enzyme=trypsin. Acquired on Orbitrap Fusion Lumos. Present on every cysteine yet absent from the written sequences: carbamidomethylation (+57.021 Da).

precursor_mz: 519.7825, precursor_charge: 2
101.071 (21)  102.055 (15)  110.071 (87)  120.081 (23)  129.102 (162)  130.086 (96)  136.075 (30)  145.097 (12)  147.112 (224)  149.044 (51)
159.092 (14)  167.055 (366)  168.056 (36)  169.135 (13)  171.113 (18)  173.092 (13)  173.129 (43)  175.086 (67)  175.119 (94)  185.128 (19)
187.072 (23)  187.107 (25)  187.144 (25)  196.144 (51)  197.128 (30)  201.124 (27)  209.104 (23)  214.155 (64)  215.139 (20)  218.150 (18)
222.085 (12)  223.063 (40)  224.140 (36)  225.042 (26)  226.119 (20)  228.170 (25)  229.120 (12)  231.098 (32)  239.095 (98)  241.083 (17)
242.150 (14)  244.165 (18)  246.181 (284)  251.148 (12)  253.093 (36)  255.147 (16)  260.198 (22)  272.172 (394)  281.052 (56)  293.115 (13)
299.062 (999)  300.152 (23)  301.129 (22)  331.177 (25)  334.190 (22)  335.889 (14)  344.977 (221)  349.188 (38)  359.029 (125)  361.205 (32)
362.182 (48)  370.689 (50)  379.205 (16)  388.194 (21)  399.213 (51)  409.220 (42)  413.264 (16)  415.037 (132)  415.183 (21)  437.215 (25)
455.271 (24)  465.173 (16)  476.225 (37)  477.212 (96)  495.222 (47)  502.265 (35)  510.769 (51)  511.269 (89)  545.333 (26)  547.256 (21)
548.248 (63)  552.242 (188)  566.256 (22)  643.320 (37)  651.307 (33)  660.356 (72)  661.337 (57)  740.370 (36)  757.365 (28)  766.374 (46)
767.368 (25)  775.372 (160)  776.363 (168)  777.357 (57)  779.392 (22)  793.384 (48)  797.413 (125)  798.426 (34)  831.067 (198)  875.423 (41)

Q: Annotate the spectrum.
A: y1 +K 147.112, y2 +V 246.181, y3 +D 361.205, y5 +AL 545.333, y6 +D 660.356, y7 +H 797.413, y7^2 399.213, b2 +QL 242.150, b3 +H 379.205, b7 793.384, y1-H2O 129.102, y1-NH3 130.086, y2-H2O 228.170, b2-H2O 224.140, b3-NH3 362.182, b4-H2O 476.225, b4-NH3 477.212, b5-H2O 547.256, b5-NH3 548.248, b6-NH3 661.337, b7-H2O 775.372, b7-NH3 776.363, b7-H2O^2 388.194, b8-NH3 875.423, a1 101.071, a2 214.155, precursor-NH3^2 511.269, int. DAL 300.152, int. DALD 415.183, int. LHDA 437.215, immonium H 110.071

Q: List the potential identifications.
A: QLHDALDVK
P(correct): 99%